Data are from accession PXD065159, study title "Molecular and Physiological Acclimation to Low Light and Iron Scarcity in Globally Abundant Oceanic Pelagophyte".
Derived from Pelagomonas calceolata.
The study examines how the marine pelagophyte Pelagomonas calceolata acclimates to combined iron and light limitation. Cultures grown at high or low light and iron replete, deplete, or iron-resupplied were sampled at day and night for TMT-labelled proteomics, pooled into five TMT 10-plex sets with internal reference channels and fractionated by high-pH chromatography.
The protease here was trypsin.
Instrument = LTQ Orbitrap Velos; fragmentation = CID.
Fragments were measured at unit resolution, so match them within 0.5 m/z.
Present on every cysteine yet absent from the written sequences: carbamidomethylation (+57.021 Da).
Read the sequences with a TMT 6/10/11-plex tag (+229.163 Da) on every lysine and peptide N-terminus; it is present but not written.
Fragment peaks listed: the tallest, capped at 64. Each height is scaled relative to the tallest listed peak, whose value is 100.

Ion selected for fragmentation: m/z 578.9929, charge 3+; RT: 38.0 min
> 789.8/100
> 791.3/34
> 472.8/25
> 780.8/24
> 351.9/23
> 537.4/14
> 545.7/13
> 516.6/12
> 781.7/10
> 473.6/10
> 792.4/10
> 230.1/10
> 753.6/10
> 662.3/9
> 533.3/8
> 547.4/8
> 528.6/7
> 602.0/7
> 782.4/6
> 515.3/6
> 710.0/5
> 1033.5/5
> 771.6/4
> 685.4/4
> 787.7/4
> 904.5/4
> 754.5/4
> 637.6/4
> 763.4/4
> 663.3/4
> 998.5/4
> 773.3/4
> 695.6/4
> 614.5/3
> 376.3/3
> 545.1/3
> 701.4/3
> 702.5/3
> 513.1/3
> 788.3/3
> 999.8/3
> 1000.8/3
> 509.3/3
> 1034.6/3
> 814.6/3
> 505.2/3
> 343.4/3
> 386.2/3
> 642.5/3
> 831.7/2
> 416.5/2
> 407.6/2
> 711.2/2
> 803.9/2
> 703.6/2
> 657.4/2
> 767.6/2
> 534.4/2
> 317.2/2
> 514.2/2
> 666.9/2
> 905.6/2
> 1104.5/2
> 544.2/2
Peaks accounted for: 317.2 b1 | 351.9 y4 2+ | 376.3 a2 | 386.2 b2-H2O | 416.5 y5 2+ | 472.8 y6 2+ | 505.2 a3 | 533.3 b3 | 534.4 b3 13C | 537.4 y7 2+ | 602.0 y8 2+ | 662.3 b4 | 663.3 b4 13C | 710.0 y10 2+ | 780.8 b10 2+ | 791.3 b5 | 792.4 b5 13C | 904.5 b6 | 905.6 b6 13C | 1033.5 b7 | 1034.6 b7 13C | 1104.5 b8
Peptide call: SSEEEIEAVKR (confident, 99%)
Calculated mass: 1733.9565 Da
Share of listed intensity explained: 41%
From protein: Transcription elongation factor spt6 (PECAL_6P02290, A0A8J2SZ72)
Species: Pelagomonas calceolata
Neutral mass: 1733.957 Da
Order not fixed by the main ion series: S2-E3, V9-K10